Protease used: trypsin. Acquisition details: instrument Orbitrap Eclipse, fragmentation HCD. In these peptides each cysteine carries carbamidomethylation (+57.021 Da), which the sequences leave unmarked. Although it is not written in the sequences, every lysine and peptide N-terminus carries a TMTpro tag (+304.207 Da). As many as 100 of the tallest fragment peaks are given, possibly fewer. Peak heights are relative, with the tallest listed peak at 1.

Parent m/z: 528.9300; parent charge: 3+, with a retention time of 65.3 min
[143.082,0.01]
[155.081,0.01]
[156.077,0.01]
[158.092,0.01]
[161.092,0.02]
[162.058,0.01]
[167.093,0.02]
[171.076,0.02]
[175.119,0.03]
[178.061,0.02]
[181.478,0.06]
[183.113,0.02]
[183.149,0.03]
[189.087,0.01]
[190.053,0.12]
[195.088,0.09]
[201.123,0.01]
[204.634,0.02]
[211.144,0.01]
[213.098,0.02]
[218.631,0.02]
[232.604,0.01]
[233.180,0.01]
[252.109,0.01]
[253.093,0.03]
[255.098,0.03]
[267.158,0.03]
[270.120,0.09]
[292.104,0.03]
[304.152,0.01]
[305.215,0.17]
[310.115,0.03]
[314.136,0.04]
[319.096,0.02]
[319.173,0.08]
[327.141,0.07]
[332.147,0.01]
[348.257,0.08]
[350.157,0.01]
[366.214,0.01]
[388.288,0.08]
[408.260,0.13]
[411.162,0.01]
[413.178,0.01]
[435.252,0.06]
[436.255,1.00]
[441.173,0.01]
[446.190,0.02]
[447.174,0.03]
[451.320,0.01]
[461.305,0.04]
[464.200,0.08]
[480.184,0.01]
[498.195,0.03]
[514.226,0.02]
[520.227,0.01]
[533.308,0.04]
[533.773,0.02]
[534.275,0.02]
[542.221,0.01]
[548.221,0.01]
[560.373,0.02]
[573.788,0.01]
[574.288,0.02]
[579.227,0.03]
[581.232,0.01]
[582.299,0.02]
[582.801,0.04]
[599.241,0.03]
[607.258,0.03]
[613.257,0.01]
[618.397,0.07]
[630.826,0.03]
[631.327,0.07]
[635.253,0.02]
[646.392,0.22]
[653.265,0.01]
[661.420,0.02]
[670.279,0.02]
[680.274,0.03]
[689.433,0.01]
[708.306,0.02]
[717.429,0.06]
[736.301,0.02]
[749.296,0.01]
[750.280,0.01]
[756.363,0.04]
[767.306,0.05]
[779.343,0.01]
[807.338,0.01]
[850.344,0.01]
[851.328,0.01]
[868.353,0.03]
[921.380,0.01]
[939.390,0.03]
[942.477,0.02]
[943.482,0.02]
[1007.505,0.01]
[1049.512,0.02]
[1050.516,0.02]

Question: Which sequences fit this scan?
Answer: MPLATSTDHGHN, near certain

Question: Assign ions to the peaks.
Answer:
270.120,y2
327.141,y3
464.200,y4
232.604,y4^2
579.227,y5
680.274,y6
767.306,y7
868.353,y8
939.390,y9
436.255,b1
533.308,b2
646.392,b3
717.429,b4
252.109,y2-H2O
253.093,y2-NH3
310.115,y3-NH3
446.190,y4-H2O
447.174,y4-NH3
749.296,y7-H2O
750.280,y7-NH3
850.344,y8-H2O
851.328,y8-NH3
921.380,y9-H2O
408.260,a1
618.397,a3
689.433,a4
161.092,internal TS-CO
167.093,internal HG-CO
171.076,internal TS-H2O
183.149,internal PL-CO
189.087,internal TS
195.088,internal HG
211.144,internal PL
332.147,internal HGH
411.162,internal TDHG
441.173,internal STDH
305.215,cleaved tag

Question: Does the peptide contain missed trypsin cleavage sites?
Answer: Zero.

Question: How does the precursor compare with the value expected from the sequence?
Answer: Expected m/z 528.9302; deviation -0.3 ppm.